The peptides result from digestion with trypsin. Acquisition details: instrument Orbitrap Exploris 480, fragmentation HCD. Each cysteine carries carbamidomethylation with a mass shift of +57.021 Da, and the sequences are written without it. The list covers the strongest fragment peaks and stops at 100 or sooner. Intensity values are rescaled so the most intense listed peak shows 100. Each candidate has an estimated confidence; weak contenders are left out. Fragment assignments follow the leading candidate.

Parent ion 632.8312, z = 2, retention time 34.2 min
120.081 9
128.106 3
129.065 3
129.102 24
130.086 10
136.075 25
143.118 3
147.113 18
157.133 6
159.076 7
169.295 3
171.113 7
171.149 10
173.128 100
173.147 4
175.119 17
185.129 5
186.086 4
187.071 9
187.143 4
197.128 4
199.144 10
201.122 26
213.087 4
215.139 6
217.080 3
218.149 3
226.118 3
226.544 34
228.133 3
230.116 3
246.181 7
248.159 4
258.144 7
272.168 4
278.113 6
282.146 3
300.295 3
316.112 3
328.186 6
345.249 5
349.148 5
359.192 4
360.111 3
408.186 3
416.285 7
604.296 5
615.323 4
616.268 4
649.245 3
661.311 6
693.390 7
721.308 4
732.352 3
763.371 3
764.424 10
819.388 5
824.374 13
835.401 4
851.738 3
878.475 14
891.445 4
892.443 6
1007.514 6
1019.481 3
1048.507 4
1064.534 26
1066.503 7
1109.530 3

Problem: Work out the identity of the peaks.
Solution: 147.113 y1 +K; 246.181 y2 +V; 345.249 y3 +V; 416.285 y4 +A; 693.390 y6 +NY; 764.424 y7 +A; 878.475 y8 +N; 1007.514 y9 +E; 1064.534 y10 +G; 201.122 b2 +SL; 258.144 b3 +G; 1019.481 b10; 129.102 y1-H2O; 130.086 y1-NH3; 173.128 a2; 143.118 int(LG-CO); 159.076 int(GE-CO); 171.113 int(LG); 171.149 int(VV-CO); 186.086 int(NA); 187.071 int(GE); 199.144 int(VV); 278.113 int(NY); 349.148 int(ANY); 136.075 Y immonium

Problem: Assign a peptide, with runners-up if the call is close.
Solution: SLGENANYAVVK
Probability: 99%